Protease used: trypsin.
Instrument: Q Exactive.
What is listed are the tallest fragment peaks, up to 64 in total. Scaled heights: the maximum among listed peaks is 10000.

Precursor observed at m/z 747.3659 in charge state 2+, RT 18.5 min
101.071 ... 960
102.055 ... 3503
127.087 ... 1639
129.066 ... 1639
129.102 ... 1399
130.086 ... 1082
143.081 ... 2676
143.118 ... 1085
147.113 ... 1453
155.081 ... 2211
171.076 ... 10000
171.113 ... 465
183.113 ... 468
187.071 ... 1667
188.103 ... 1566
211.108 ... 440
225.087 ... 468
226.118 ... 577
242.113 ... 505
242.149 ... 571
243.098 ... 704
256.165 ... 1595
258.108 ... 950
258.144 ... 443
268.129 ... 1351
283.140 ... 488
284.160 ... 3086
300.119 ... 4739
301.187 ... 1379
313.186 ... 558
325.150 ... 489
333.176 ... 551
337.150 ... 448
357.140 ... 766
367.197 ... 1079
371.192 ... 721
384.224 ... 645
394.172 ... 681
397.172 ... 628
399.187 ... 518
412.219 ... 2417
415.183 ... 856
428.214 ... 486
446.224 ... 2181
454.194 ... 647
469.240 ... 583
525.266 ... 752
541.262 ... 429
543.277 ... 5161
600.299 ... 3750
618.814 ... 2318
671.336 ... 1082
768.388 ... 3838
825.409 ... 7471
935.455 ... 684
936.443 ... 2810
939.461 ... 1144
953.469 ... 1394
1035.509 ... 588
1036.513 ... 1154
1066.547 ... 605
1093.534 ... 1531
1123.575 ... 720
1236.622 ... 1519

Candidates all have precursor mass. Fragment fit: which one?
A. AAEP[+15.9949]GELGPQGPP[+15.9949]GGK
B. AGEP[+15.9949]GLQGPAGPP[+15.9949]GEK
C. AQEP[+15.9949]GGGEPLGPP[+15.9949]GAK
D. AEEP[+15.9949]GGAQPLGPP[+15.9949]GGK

B, that is, AGEP[+15.9949]GLQGPAGPP[+15.9949]GEK.

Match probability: 90%
Fragment ions: {"147.11": "y1 +K", "333.18": "y3 +GE", "446.22": "y4 +P[+15.9949]", "543.28": "y5 +P", "600.30": "y6 +G", "671.34": "y7 +A", "768.39": "y8 +P", "825.41": "y9 +G", "953.47": "y10 +Q", "1066.55": "y11 +L", "1123.58": "y12 +G", "1236.62": "y13 +P[+15.9949]", "618.81": "y13^2+", "129.07": "b2 +AG", "258.11": "b3 +E", "541.26": "b6 +P[+15.9949]GL", "129.10": "y1-H2O", "130.09": "y1-NH3", "258.14": "y2-H2O", "428.21": "y4-H2O", "525.27": "y5-H2O", "935.46": "y10-H2O", "936.44": "y10-NH3", "101.07": "a2", "127.09": "internal GP-CO", "143.08": "internal P[+15.9949]G-CO", "143.12": "internal GL-CO", "155.08": "internal GP", "171.08": "internal P[+15.9949]G", "171.11": "internal GL", "183.11": "internal PP[+15.9949]-CO", "187.07": "internal GE", "211.11": "internal PP[+15.9949]", "225.09": "internal EP[+15.9949]-H2O", "226.12": "internal GPA", "242.15": "internal LQ", "243.10": "internal EP[+15.9949]", "268.13": "internal GPP[+15.9949]", "283.14": "internal QGP", "284.16": "internal P[+15.9949]GL", "300.12": "internal GEP[+15.9949]", "325.15": "internal GPP[+15.9949]G", "357.14": "internal GEP[+15.9949]G", "397.17": "internal PP[+15.9949]GE", "412.22": "internal P[+15.9949]GLQ", "469.24": "internal P[+15.9949]GLQG", "102.06": "imm. E"}